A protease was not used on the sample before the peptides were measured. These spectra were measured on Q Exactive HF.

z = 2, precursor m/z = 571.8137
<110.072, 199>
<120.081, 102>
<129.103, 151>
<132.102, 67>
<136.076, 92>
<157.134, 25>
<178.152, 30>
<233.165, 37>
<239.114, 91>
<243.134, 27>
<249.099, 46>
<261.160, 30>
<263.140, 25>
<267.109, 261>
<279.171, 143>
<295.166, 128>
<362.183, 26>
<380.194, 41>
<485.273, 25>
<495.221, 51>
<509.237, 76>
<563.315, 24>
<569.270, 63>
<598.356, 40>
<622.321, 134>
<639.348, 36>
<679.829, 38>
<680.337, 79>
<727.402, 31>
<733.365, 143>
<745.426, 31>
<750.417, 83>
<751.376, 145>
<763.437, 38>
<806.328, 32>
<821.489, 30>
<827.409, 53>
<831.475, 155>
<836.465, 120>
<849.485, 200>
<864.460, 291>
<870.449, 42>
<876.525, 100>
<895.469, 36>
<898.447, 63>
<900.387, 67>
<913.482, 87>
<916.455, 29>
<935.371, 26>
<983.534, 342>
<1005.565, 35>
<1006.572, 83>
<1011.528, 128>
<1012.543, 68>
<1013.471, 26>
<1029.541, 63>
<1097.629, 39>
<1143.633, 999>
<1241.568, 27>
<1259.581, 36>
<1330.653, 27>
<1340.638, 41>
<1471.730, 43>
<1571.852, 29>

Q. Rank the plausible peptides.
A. HEIDGKALFL
How sure: 0.99
Runners-up: none found

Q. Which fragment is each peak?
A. {"a9": 983.534, "b8": 864.460, "b2": 267.109, "H immonium": 110.072, "b7": 751.376, "y2": 279.171, "b7-18": 733.365, "b9": 1011.528, "a8": 836.465, "F immonium": 120.081, "y8": 876.525, "a2": 239.114, "b6": 680.337, "y1": 132.102, "b4": 495.221, "b2-18": 249.099, "b3": 380.194, "y7": 763.437, "y9": 1005.565, "y7-18": 745.426, "y2-18": 261.160, "b3-18": 362.183}
Likely co-fragmented peptide: HEEIIKVYL (2+), giving y2 295.166, b4 509.237, b5 622.321, b6 750.417, b7 849.485, b8 1012.543